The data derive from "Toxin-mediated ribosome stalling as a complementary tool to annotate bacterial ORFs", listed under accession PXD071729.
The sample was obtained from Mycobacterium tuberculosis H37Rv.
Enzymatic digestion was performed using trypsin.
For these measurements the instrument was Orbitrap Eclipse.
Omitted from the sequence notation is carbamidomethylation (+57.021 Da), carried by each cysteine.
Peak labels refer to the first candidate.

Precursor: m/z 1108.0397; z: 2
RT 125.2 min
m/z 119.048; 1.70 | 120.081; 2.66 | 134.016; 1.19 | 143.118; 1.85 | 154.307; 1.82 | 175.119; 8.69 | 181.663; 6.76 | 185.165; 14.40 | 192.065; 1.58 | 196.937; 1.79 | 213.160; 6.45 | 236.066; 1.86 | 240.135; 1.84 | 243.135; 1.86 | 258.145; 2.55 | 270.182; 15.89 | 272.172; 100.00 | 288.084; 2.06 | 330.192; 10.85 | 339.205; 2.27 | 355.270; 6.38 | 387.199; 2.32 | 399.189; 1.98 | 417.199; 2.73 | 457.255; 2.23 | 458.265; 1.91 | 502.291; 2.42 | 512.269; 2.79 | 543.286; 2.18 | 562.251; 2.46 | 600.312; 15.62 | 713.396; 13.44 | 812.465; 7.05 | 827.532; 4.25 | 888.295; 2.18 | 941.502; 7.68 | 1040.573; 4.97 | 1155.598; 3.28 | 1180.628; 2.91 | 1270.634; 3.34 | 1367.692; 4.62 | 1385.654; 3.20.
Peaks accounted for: 272.172 (y2), 270.182 (b3), 600.312 (y6), 185.165 (a2), 713.396 (y7), 175.119 (y1), 941.502 (y9), 812.465 (y8), 213.160 (b2), 1040.573 (y10), 1270.634 (y12), 1155.598 (y11), 1385.654 (y13), 258.145 (int. GLS), 387.199 (y3), 543.286 (y5), 240.135 (int. GLS-H2O)
Possible sequences: {"VIGLSTGSDDDDVEVIGGVDPR": 0.99}
Formula: C92H151N25O38 | Monoisotopic mass: 2214.0652 Da | Precursor mass error: -0.2 ppm | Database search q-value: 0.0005 | Source protein: Bacterial proteasome activator (bpa, P9WKX3) | Organism: Mycobacterium tuberculosis